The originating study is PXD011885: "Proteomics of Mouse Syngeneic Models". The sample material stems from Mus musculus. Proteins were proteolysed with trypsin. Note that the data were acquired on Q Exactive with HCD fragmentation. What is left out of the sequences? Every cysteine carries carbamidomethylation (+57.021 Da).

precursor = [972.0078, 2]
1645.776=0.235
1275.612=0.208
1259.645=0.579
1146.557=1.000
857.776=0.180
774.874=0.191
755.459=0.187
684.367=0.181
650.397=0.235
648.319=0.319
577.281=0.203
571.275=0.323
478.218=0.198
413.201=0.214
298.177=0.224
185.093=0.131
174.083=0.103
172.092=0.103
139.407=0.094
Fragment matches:
478.218,y4+
577.281,y5+
648.319,y6+
1146.557,y11+
1259.645,y12+
185.093,b2+
298.177,b3+
571.275,b6+
684.367,b7+
413.201,internal PLSD
Top candidate: SPLSDAILGEQALAVTDDK, 0.90
Modified residues: none
Formula: C83H139N21O32
Intensity explained: 69%
Protein's organism: Mus musculus
Measured neutral mass: 1942.001 Da
Order not shown by the fragments: S1-P2, S4-A6, G9-L13, T16-K19